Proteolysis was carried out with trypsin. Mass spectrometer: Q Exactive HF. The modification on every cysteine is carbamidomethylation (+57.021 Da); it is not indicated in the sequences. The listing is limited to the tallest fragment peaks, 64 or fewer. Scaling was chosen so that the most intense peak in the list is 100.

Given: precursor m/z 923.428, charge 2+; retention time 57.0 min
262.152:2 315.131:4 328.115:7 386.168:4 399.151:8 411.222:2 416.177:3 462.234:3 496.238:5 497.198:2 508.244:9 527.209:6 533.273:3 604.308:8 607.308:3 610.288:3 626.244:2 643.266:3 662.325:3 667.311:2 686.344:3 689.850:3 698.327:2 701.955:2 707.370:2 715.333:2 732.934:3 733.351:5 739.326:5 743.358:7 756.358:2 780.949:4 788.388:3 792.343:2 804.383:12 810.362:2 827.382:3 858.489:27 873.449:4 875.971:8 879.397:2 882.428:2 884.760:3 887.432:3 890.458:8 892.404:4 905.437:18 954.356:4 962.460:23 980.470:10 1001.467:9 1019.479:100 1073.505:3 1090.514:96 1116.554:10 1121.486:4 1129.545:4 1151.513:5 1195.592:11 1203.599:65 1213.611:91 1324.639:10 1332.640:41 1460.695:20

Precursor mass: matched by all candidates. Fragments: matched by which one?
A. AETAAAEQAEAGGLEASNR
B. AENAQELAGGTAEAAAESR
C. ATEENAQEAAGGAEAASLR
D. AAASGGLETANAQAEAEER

B
Matching the b and y ions to the spectrum gives 0 for A, 18 for B, 0 for C and 0 for D.

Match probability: 90%
Annotated peaks:
262.152 → y2 +SR
462.234 → y4 +AE
533.273 → y5 +A
604.308 → y6 +A
733.351 → y7 +E
804.383 → y8 +A
905.437 → y9 +T
962.460 → y10 +G
1019.479 → y11 +G
1090.514 → y12 +A
1203.599 → y13 +L
1332.640 → y14 +E
1460.695 → y15 +Q
315.131 → b3 +AEN
386.168 → b4 +A
643.266 → b6 +QE
756.358 → b7 +L
827.382 → b8 +A
715.333 → y7-H2O
887.432 → y9-H2O
1001.467 → y11-H2O
1073.505 → y12-NH3
879.397 → y18-NH3 2+
497.198 → b5-NH3
626.244 → b6-NH3
739.326 → b7-NH3
810.362 → b8-NH3